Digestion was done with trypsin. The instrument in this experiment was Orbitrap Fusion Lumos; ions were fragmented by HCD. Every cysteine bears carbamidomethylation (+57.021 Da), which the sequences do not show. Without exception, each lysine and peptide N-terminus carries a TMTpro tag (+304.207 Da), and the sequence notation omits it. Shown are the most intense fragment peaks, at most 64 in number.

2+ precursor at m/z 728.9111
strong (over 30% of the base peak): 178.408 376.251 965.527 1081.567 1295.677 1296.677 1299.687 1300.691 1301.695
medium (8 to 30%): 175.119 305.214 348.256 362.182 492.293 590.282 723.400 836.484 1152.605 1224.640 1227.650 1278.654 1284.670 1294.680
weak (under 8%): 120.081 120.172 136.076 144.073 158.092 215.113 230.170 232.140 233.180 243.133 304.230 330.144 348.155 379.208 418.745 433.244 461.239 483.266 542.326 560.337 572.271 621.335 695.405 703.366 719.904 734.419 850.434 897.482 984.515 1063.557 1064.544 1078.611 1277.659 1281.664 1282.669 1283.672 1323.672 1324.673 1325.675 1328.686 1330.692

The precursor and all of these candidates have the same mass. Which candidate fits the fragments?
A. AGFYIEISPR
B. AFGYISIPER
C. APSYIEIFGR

Select C (APSYIEIFGR). Ion types: b and y; matched: 3 for A, 3 for B and 15 for C.

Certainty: firm, 99%
Fragment annotation: y1 (175.119); y2 (232.140); y3 (379.208); y4 (492.293); y5 (621.335); y6 (734.419); y7 (897.482); y8 (984.515); y9 (1081.567); b1 (376.251); b3 (560.337); b4 (723.400); b5 (836.484); b6 (965.527); b7 (1078.611); y1-NH3 (158.092); y2-NH3 (215.113); y3-NH3 (362.182); y9-H2O (1063.557); y9-NH3 (1064.544); b3-H2O (542.326); a1 (348.256); a4 (695.405); precursor-H2O(2+) (719.904); int PSY-H2O (330.144); int PSY (348.155); int PSYI (461.239); int PSYIE (590.282); int PSYIEI (703.366); F immonium (120.081); Y immonium (136.076); tag ion (305.214)